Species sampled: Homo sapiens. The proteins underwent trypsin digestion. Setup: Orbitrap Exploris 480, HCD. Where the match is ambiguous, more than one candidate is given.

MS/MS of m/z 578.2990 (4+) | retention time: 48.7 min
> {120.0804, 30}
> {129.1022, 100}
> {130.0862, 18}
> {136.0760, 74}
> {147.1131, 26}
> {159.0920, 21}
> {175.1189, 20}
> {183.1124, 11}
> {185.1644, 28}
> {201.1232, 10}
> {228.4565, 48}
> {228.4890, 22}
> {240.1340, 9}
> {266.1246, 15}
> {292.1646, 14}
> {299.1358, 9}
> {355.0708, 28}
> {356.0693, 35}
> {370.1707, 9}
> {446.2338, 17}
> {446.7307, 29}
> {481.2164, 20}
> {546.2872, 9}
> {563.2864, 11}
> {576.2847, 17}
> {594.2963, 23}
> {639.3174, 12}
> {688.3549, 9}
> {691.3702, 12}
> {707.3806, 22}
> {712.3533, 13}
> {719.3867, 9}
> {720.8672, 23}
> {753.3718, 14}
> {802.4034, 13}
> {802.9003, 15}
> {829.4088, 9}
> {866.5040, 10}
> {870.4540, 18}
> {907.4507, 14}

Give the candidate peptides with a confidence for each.
HQQSLLYKEYLSEKETWK - almost certain

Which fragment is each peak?
| m/z | ion |
|---|---|
| 129.1022 | y1-H2O+ |
| 136.0760 | imm. Y |
| 147.1131 | y1+ |
| 720.8672 | y11++ |
| 594.2963 | b5+ |
| 707.3806 | b6+ |
| 159.0920 | imm. W |
| 481.2164 | b4+ |
| 870.4540 | b7+ |
| 130.0862 | y1-NH3+ |
| 576.2847 | b5-H2O+ |
| 266.1246 | b2+ |
| 802.9003 | y12++ isotope |
| 907.4507 | y7+ |
| 292.1646 | int. YK |
| 802.4034 | y12++ |
| 712.3533 | y11-NH3++ |
| 691.3702 | y5+ |
| 563.2864 | y4+ |
| 183.1124 | int. SL-H2O |
| 201.1232 | int. SL |

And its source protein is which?
Centrosomal protein of 290 kDa (CEP290, O15078), residues 817 to 834.

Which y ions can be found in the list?
y1, y4, y5, y7, y11 and y12.